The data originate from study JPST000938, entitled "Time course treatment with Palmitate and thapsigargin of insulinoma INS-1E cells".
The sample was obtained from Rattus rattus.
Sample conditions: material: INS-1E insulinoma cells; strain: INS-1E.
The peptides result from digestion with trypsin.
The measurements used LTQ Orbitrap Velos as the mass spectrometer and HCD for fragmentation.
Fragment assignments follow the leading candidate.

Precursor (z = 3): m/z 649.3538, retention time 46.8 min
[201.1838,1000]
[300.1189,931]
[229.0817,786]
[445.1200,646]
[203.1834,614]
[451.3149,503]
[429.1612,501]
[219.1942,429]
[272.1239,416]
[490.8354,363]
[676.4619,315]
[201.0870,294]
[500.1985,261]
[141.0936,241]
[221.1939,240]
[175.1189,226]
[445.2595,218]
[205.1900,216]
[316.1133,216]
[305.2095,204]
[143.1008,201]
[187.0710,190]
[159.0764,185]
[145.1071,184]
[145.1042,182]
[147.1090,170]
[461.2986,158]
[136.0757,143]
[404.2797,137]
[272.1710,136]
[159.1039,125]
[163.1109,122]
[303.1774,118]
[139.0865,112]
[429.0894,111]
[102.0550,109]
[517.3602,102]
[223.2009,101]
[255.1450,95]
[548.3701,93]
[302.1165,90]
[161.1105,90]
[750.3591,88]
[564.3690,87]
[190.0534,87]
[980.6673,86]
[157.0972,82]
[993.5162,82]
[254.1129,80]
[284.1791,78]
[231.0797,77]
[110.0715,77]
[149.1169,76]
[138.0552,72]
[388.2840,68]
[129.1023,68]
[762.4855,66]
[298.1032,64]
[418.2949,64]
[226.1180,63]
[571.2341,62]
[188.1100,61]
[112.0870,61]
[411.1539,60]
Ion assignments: 102.0550 -> imm E | 201.0870 -> a(2) | 229.0817 -> b(2) | 272.1239 -> a(3) | 298.1032 -> DAE-H2O internal | 300.1189 -> b(3) | 305.2095 -> intact tag | 316.1133 -> DAE internal | 411.1539 -> b(4)-H2O | 429.1612 -> b(4) | 451.3149 -> y(1) | 490.8354 -> y(3)^2 | 500.1985 -> b(5) | 564.3690 -> y(4)^2 | 571.2341 -> b(6) | 980.6673 -> y(3)
Leading candidate: [Acetyl]-ADAEAAM[Oxidation]TFPK[iTRAQ8plex]K[iTRAQ8plex]
How sure: confident
Next best: none
Formula: C72[13C]14H140N20[15N]2O26S | Mass error: -2.3 ppm | Bonds covered: 8 of 11 | Source protein: H/ACA ribonucleoprotein complex subunit DKC1 (Dkc1, P40615) | Neutral mass: 1945.040 Da